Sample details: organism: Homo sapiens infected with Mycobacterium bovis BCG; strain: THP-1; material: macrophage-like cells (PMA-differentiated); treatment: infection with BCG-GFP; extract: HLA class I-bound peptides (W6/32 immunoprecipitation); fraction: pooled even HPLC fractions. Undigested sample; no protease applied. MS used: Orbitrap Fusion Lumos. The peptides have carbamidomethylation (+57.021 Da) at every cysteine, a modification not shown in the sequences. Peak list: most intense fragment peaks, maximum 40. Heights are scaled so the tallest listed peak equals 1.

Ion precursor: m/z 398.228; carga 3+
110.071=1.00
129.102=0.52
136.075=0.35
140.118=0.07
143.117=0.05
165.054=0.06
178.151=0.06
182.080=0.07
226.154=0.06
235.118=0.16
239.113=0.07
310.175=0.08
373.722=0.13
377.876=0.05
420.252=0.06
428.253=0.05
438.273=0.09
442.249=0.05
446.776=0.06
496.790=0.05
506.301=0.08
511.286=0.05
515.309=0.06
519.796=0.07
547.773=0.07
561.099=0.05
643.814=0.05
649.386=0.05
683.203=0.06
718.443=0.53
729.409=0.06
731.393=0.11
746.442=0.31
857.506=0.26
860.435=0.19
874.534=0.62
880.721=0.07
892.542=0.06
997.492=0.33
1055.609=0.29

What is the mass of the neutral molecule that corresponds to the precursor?
The m/z less the proton mass (1.00728), all multiplied by 3, is 1191.662 Da.

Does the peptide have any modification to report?
No, nothing to report.

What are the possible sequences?
HPKRLNHKY
Confidence: confident

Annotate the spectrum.
y1 (182.08), y2 (310.18), y8 (1055.61), b2 (235.12), b6 (746.44), b6++ (373.72), b7++ (442.25), b8++ (506.30), y8-NH3++ (519.80), b6-NH3 (729.41), a6 (718.44), internal PK (226.15), Imm-H (110.07), Imm-Y (136.08)

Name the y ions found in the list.
y1, y2 and y8.

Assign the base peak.
m/z 110.071 is identified as Imm-H, representing the immonium ion of histidine.

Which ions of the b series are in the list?
b2, b6, b7 and b8.

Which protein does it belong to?
Ubiquitin carboxyl-terminal hydrolase CYLD (CYLD, Q9NQC7, Homo sapiens), residues 827 to 835.